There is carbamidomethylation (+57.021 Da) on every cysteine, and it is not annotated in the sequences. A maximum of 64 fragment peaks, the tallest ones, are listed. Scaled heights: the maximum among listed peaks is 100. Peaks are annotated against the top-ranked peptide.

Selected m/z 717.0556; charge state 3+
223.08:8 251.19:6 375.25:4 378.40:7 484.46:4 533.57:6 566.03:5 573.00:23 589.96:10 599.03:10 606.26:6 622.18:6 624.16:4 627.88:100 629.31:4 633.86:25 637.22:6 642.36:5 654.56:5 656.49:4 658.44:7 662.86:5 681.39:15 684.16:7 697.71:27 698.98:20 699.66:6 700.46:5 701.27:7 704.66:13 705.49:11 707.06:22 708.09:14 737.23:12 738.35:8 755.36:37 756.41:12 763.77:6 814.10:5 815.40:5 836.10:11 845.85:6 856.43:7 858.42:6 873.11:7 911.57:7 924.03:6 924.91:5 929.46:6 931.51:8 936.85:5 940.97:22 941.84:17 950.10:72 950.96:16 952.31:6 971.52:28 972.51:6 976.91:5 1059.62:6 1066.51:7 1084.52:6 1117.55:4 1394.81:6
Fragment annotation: 223.08 is a2 | 251.19 is b2 | 378.40 is y6(2+) | 589.96 is b11(2+) | 606.26 is b5-18 | 624.16 is b5 | 658.44 is y5 | 697.71 is b13(2+) | 707.06 is y13(2+) | 737.23 is b6 | 755.36 is y6 | 756.41 is y6+i | 836.10 is y15-18(2+) | 856.43 is y7 | 858.42 is b16-18(2+) | 924.03 is b17(2+) | 940.97 is y17-18(2+) | 950.10 is y17(2+) | 952.31 is b9 | 971.52 is y8 | 972.51 is y8+i | 1066.51 is y9-18 | 1084.52 is y9
Proposed peptides:
1. SYPIYIGSALLDTPELLQR - almost certain
Formula: C99H157N23O30 | Calculated mass: 2148.1467 Da | Error: -0.8 ppm | Bond coverage: 10 of 18 | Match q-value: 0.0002 | From protein: 3-dehydroquinate synthase, chloroplastic (KP509_12G093200, A0A8T2TL65) | Position in protein: 92-110 | Organism: Ceratopteris richardii | Observed mass: 2148.145 Da

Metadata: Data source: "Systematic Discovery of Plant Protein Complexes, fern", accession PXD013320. Source species: Ceratopteris richardii. Sample conditions: run type: fraction series; material: frond extract; extract: native extract, size exclusion chromatography. Proteolysis: trypsin. Data acquired on Orbitrap Fusion. Fragments were measured at unit resolution, so match them within 0.5 m/z.